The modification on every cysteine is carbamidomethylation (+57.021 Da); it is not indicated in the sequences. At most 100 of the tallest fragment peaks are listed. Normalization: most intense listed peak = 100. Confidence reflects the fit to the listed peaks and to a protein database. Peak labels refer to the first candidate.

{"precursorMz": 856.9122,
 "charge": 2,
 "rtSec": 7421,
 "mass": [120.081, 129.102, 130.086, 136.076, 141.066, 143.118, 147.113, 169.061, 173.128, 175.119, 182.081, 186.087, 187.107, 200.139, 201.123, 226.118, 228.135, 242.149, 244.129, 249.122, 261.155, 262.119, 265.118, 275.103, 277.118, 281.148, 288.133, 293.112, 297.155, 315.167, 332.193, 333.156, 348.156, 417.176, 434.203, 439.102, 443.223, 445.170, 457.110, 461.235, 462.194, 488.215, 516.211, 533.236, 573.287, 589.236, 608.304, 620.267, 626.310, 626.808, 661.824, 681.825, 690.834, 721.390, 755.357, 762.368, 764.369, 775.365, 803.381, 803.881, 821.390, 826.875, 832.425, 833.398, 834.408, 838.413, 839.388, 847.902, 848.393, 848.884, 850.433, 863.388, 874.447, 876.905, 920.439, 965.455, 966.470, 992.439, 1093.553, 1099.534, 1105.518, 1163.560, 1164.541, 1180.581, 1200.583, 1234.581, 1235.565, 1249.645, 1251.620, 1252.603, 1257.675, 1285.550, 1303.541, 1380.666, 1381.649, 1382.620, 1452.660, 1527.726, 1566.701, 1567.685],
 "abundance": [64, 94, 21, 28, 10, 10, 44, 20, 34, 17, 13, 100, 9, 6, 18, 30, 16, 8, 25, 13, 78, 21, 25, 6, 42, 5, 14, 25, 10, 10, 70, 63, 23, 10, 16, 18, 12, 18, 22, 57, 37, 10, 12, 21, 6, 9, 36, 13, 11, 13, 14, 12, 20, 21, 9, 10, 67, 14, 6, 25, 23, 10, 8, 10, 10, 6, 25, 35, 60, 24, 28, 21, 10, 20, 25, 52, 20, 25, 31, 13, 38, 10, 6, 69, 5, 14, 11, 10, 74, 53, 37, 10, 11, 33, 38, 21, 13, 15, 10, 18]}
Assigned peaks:
y1+	147.113
y2+	261.155
y3+	332.193
y4+	461.235
y5+	608.304
y6+	721.390
y7+	850.433
y8+	965.455
y9+	1093.553
y10+	1180.581
y11+	1251.620
y11++	626.310
y12+	1380.666
y12++	690.834
y13+	1527.726
y13++	764.369
y14++	821.390
b2+	186.087
b3+	333.156
b4+	462.194
b5+	533.236
b6+	620.267
b8+	863.388
b9+	992.439
b10+	1105.518
b13+	1452.660
b14+	1566.701
y1-H2O+	129.102
y1-NH3+	130.086
y2-NH3+	244.129
y3-NH3+	315.167
y4-H2O+	443.223
y7-H2O+	832.425
y7-NH3+	833.398
y10-NH3+	1163.560
y12-H2O++	681.825
y13-H2O++	755.357
b2-NH3+	169.061
b4-NH3+	445.170
b5-NH3+	516.211
b11-H2O+	1234.581
b11-NH3+	1235.565
a4+	434.203
precursor-H2O++	847.902
precursor-NH3++	848.393
internal FE-CO	249.122
internal NF	262.119
internal FE	277.118
internal FEA	348.156
imm F	120.081
y11++ isotope	626.808
y7-NH3+ isotope	834.408
Putative peptide: ANFEASKDELFEANK
Probability correct: 99%
Mods: none | Chemical formula: C75H113N19O27 | Monoisotopic mass: 1711.8053 Da | Bond coverage: 14 of 14 | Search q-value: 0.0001 | Order not fixed by the main ion series: none

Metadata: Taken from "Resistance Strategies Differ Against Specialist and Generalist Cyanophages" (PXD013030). Sample conditions: organism: Synechococcus; treatment: cyanophage infection. The digesting enzyme was trypsin. For these measurements the instrument was Q Exactive and fragmentation was done by HCD.